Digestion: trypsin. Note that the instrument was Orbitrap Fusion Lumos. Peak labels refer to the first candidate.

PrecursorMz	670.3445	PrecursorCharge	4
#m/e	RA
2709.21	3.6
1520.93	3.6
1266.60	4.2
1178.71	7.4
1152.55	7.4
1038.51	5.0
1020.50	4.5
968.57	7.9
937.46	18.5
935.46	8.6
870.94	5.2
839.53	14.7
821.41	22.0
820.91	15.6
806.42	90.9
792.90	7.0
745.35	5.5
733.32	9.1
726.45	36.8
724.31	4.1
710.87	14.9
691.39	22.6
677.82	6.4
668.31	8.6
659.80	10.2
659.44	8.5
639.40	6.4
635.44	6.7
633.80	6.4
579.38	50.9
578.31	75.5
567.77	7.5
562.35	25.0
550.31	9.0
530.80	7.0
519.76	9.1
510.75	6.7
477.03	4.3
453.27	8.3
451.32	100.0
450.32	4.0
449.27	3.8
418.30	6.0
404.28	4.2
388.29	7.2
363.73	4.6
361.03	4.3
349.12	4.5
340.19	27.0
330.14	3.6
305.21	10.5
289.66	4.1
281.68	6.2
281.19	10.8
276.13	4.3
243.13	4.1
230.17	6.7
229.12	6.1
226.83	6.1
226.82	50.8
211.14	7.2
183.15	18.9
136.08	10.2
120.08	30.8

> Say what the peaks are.
451.32 y1 | 579.38 y2 | 726.45 y3 | 363.73 y3(2+) | 839.53 y4 | 968.57 y5 | 1178.71 y7 | 449.27 b2 | 578.31 b3 | 691.39 b4 | 806.42 b5 | 937.46 b6 | 1038.51 b7 | 1152.55 b8 | 1266.60 b9 | 562.35 y2-NH3 | 281.68 y2-NH3(2+) | 1020.50 b7-H2O | 550.31 a3 | 183.15 int PI-CO | 211.14 int PI | 229.12 int ID | 243.13 int EI | 276.13 int FQ | 330.14 int TNN | 340.19 int PIE | 349.12 int NSM[+15.9949] | 453.27 int PIEL | 120.08 Imm-F | 305.21 intact tag

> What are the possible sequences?
[+304.2071]-SGEIDMTNNSM[+15.9949]PIELFQK[+304.2071] (99%)